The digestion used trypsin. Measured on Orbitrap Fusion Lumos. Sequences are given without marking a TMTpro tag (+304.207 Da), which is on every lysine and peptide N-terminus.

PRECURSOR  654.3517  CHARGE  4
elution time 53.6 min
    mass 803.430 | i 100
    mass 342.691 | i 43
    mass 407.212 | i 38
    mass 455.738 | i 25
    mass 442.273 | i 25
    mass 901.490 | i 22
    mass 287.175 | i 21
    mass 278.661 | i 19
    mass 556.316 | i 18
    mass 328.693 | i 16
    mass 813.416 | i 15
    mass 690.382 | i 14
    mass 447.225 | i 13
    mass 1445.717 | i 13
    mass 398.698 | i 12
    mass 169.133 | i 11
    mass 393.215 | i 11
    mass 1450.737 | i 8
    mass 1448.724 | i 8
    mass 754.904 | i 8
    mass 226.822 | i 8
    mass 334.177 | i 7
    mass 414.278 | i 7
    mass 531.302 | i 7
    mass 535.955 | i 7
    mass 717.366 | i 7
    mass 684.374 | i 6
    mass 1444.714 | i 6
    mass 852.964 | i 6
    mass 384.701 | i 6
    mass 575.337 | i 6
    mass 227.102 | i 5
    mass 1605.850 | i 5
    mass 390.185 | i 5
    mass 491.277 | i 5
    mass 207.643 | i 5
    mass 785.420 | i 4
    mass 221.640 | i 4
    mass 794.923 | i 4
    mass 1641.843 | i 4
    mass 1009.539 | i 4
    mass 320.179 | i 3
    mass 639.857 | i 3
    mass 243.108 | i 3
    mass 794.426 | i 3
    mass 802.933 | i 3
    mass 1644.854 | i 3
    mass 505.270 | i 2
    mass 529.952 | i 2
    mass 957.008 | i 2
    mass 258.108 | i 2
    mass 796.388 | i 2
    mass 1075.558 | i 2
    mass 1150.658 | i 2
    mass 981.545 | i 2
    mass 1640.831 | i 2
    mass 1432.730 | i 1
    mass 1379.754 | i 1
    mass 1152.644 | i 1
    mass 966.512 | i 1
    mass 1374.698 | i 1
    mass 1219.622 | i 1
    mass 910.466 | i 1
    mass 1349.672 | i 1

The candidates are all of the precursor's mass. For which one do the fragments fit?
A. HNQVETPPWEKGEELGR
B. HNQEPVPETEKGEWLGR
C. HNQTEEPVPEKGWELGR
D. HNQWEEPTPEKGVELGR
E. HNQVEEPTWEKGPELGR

It's B: HNQEPVPETEKGEWLGR.

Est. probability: 99%
Fragment ions:
221.640,b(1) 2+
227.102,int. EP
243.108,int. NQ
258.108,int. QE
278.661,b(2) 2+
334.177,b(3)-NH3 2+
342.691,b(3) 2+
398.698,b(4)-NH3 2+
407.212,b(4) 2+
414.278,a(1)
442.273,b(1)
447.225,b(5)-NH3 2+
455.738,b(5) 2+
505.270,b(6) 2+
531.302,y(4)
535.955,y(11) 3+
556.316,b(2)
575.337,y(7) 2+
639.857,y(8) 2+
684.374,b(3)
690.382,y(9) 2+
717.366,y(6)
754.904,y(10) 2+
785.420,a(4)
794.426,y(11)-H2O 2+
794.923,y(11)-NH3 2+
796.388,b(4)-NH3
803.430,y(11) 2+
813.416,b(4)
852.964,y(12) 2+
901.490,y(13) 2+
910.466,b(5)
957.008,y(14)-H2O 2+
981.545,a(6)
1009.539,b(6)
1379.754,y(9)
1605.850,y(11)